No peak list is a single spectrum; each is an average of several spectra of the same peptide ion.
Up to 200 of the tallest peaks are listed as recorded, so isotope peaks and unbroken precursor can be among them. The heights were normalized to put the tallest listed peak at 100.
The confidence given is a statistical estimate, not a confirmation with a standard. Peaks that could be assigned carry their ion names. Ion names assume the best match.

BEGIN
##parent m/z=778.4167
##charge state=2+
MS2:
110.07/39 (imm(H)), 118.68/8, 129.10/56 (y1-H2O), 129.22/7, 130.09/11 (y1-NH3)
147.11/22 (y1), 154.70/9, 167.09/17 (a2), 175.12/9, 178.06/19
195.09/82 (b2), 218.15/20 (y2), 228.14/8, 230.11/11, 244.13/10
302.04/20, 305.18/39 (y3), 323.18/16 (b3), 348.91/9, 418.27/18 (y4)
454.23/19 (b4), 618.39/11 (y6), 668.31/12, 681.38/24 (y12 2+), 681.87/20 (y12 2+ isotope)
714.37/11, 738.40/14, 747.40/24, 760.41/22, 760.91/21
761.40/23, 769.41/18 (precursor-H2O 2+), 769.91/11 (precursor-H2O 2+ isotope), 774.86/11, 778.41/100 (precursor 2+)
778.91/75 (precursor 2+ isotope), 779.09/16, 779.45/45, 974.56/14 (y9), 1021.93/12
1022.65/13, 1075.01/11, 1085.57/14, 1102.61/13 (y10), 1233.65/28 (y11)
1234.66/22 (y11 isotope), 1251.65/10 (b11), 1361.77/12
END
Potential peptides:
1) GHKMQQLDSIISAK (0.99)
Mods: none
Bond coverage: 9 of 13
Order not shown by the fragments: G1-H2, Q6-D8, S9-I10

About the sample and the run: Taxonomy: Escherichia coli. Which fragmentation method? HCD.